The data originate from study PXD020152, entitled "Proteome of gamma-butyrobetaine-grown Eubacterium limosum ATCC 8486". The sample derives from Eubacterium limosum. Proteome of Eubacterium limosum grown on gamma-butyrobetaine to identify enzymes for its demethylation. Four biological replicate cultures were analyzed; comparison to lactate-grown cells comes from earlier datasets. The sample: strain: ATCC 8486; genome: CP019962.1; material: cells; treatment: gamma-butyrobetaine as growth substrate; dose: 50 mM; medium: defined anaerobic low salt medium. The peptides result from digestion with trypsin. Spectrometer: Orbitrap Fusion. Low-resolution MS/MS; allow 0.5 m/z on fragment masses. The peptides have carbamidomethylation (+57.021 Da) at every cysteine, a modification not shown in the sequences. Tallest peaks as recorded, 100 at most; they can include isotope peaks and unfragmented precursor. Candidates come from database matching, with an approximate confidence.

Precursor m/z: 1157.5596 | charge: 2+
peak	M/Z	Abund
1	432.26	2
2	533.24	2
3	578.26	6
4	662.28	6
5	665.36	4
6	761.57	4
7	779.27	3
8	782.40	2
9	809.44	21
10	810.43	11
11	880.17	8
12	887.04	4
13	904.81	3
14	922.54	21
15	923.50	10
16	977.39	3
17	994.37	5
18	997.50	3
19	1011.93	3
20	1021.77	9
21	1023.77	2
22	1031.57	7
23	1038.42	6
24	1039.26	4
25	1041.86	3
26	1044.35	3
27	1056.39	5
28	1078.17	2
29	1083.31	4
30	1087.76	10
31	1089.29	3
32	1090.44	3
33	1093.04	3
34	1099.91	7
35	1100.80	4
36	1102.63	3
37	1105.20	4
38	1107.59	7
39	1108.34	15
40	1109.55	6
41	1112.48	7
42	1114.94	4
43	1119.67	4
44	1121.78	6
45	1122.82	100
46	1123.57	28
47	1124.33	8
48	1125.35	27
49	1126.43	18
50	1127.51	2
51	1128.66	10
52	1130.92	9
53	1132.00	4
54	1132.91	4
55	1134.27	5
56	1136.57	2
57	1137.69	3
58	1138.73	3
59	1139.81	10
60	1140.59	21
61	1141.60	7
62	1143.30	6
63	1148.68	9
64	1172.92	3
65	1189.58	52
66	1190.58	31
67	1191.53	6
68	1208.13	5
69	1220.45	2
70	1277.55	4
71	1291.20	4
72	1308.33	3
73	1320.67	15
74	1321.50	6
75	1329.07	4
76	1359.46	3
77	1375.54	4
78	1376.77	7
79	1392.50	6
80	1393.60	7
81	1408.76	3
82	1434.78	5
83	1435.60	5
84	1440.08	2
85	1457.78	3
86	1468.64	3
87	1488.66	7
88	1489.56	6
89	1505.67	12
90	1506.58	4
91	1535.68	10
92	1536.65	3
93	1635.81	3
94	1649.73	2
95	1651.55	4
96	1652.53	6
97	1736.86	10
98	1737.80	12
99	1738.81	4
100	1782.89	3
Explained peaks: 432.26 -> y4 | 533.24 -> y5 | 662.28 -> y6 | 809.44 -> y7 | 922.54 -> y8 | 1021.77 -> y9 | 1189.58 -> y11 | 1320.67 -> y12 | 1434.78 -> y13 | 1535.68 -> y14 | 1649.73 -> y15 | 1736.86 -> y16 | 578.26 -> b5 | 665.36 -> b6 | 779.27 -> b7 | 994.37 -> b9 | 1125.35 -> b10 | 1392.50 -> b13 | 1505.67 -> b14 | 977.39 -> b9-NH3 | 1108.34 -> b10-NH3 | 1375.54 -> b13-NH3 | 1488.66 -> b14-NH3 | 1635.81 -> b15-NH3 | 1148.68 -> precursor-H2O(2+) | 810.43 -> y7 M+1 | 923.50 -> y8 M+1 | 1126.43 -> b10 M+1 | 1190.58 -> y11 M+1 | 1321.50 -> y12 M+1 | 1435.60 -> y13 M+1 | 1489.56 -> b14-NH3 M+1 | 1506.58 -> b14 M+1 | 1536.65 -> y14 M+1 | 1737.80 -> y16 M+1
Leading candidate: ADYEVSNTNMPAVIFETGSIR (almost certain)
Calculated monoisotopic mass: 2313.0947 Da; Mass error: +4.3 ppm; Matched intensity: 46%; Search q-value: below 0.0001; From protein: N-acetylmuramoyl-L-alanine amidase (B2M23_20745, A0AAC9QYG7)